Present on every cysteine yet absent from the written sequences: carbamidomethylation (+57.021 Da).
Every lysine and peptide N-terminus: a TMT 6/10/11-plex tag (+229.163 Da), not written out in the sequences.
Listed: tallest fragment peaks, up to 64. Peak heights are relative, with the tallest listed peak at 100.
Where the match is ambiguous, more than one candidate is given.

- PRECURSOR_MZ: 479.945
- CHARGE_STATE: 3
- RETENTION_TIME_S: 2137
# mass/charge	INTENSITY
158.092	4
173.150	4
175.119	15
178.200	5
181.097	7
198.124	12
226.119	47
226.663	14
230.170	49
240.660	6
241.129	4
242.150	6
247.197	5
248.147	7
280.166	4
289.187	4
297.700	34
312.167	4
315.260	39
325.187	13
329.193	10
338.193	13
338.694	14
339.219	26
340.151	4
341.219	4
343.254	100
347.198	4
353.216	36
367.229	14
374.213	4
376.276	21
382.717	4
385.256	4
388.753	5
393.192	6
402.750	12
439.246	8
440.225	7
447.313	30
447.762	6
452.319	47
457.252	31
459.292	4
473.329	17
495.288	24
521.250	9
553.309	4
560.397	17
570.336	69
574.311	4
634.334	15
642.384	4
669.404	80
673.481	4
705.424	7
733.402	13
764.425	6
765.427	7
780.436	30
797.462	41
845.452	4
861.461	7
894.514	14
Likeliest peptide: LHPQVLQAM(ox)R, confident
Mods: oxidation on M9; Formula: C60[13C]4H109N18[15N]O16S; Calculated mass: 1436.8125 Da; Intensity explained: 59%; Bonds covered: 8 of 9; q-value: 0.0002
Assigned peaks:
343.25 → b1
669.40 → y6-64
570.34 → y5-64
230.17 → tag ion
452.32 → a2
797.46 → y7-64
315.26 → a1
353.22 → b4^2+
457.25 → y4-64
634.33 → y5
175.12 → y1
894.51 → y8-64
325.19 → int PQV
733.40 → y6
402.75 → b5^2+
329.19 → y3-64
521.25 → y4
861.46 → y7
705.42 → b4
240.66 → b2^2+
393.19 → y3
158.09 → y1-17
341.22 → int QVL
459.29 → b6^2+
289.19 → b3^2+

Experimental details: Organism(s): Mus musculus. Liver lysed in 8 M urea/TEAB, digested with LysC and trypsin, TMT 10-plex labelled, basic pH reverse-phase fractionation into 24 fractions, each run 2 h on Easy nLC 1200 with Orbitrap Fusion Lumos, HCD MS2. Protease for the digest: trypsin. Fragmentation was carried out by HCD, with Orbitrap Fusion Lumos as the instrument.